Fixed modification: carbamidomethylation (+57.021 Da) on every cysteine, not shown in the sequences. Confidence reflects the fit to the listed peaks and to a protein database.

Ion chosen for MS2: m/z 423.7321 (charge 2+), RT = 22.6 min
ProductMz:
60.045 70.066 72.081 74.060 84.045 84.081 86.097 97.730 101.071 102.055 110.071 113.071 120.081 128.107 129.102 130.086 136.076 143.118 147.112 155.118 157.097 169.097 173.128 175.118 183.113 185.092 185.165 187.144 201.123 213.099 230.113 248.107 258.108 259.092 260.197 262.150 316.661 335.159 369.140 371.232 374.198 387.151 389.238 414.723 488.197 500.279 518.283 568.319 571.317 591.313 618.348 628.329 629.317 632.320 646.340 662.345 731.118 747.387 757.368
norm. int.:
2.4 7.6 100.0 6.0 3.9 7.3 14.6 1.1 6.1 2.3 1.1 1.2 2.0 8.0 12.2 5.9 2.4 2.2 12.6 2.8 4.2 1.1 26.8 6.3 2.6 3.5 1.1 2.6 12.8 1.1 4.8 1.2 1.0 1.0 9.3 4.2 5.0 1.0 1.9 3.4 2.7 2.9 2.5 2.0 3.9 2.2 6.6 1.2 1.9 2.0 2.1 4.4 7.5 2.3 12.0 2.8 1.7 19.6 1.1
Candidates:
  VTQEEIK (high, 99%)
Molecular formula: C36H63N9O14; Monoisotopic mass: 845.4494 Da; Error: +0.2 ppm; Intensity explained: 79%; Cleavages seen: 6 of 6; Protein: Histone deacetylase complex subunit SAP18 (SAP18, O00422); Protein positions: 7-13; Organism: Homo sapiens; Measured neutral mass: 845.450 Da; Order taken from the database: none
Fragment assignments: y1 147.112, y2 260.197, y3 389.238, y4 518.283, y5 646.340, y6 747.387, y6++ 374.198, b2 201.123, y1-H2O 129.102, y1-NH3 130.086, y3-H2O 371.232, y5-H2O 628.329, y5-NH3 629.317, b2-H2O 183.113, a2 173.128, p-H2O++ 414.723, int TQ 230.113, int QE 258.108, int EE 259.092, int QEE-H2O 369.140, int QEE 387.151, int TQEE 488.197, imm(V) 72.081, imm(T) 74.060, imm(E-H2O) 84.045, imm(K-NH3) 84.081, imm(L/I) 86.097, imm(Q) 101.071, imm(E) 102.055

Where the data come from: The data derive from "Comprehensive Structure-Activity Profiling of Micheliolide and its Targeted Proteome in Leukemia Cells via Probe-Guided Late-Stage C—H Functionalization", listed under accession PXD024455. The biological material was derived from Homo sapiens. Proteins were cut into peptides with trypsin. These are HCD spectra acquired on Q Exactive Plus.